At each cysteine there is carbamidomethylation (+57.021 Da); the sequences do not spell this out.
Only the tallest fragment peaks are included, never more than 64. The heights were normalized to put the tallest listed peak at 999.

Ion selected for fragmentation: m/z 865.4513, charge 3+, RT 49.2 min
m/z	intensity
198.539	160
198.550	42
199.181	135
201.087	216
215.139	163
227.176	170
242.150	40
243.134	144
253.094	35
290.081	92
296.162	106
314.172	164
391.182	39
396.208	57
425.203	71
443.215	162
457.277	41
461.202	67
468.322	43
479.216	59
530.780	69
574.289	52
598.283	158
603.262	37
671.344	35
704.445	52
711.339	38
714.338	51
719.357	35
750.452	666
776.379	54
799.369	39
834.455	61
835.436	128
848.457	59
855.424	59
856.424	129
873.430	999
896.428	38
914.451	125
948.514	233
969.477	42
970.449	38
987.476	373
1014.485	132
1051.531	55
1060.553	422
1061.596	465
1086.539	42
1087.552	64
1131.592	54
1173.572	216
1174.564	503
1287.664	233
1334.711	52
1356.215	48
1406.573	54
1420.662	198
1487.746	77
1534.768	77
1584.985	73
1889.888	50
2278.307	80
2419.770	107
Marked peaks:
834.455 → y7
1060.553 → y9
530.780 → y9^2+
1131.592 → y10
1420.662 → y12
1014.485 → y17^2+
227.176 → b2
468.322 → b4
704.445 → b6
948.514 → b8
1061.596 → b9
1334.711 → b11
1051.531 → b18-NH3^2+
199.181 → a2
Candidate: LLLQVHDELICEAPEKETETVK
P(correct): 0.99
Competing matches: nothing close
Modifications: only the fixed ones
Elemental formula: C113H188N28O39S
Monoisotopic mass: 2593.3309 Da
Error: +0.4 ppm
Bond coverage: 11 of 21
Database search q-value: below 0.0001
Protein match: DNA polymerase I (polA, A0A0B7H286)
Residues: 890-911
Observed mass: 2593.332 Da
Stretches of unproven order: L3-Q4, D7-E8, P14-E15, K16-K22
Further peaks fit a co-eluting peptide: EIAELSVNPGSQLDEK (2+, m/z 864.94): b2 243.134, b3 314.172, y3 391.182, b4 443.215, y6 719.357, y7 776.379, y8 873.430, y9 987.476, y10 1086.539, y11 1173.572

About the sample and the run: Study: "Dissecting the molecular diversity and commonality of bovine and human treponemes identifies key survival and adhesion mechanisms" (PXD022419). The sample: organism: Treponema phagedenis; material: cell pellet. The proteins had been digested by trypsin. The data come from Q Exactive.